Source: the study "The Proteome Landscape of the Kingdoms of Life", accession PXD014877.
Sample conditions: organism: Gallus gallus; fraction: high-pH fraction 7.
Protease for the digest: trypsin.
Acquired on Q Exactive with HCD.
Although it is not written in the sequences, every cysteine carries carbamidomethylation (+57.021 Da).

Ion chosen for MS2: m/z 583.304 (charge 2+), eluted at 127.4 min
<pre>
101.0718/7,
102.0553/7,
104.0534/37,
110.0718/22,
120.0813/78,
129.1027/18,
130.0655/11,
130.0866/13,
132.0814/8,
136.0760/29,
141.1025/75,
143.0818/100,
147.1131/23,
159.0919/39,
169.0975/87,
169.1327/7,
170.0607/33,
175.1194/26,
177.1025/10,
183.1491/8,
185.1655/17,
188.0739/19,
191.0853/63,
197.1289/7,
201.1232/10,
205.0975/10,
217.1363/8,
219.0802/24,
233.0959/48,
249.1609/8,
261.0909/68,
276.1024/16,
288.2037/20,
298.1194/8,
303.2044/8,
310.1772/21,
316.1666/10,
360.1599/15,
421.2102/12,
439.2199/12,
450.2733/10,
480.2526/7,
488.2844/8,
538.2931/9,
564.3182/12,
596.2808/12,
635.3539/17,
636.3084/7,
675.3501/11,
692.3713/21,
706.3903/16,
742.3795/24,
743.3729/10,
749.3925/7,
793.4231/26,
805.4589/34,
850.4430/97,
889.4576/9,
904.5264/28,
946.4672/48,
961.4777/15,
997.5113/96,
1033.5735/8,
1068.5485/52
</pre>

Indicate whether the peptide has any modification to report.
No reportable modification.

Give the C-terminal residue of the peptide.
R = arginine.

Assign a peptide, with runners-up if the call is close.
PAFGSAFAELR (prob. 99%)

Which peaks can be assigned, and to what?
imm. E (102.06) | imm. F (120.08) | a2 (141.10) | b2 (169.10) | y1 (175.12) | y2 (288.20) | b3 (316.17) | y4 (488.28) | y5 (635.35) | y6 (706.39) | y7 (793.42) | y8 (850.44) | y9 (997.51) | y10 (1068.55)

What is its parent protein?
ATP-dependent DNA helicase DDX11 (DDX11, A0A8V0YLC1, Gallus gallus), residues 892 to 902.

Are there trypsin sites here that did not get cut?
None.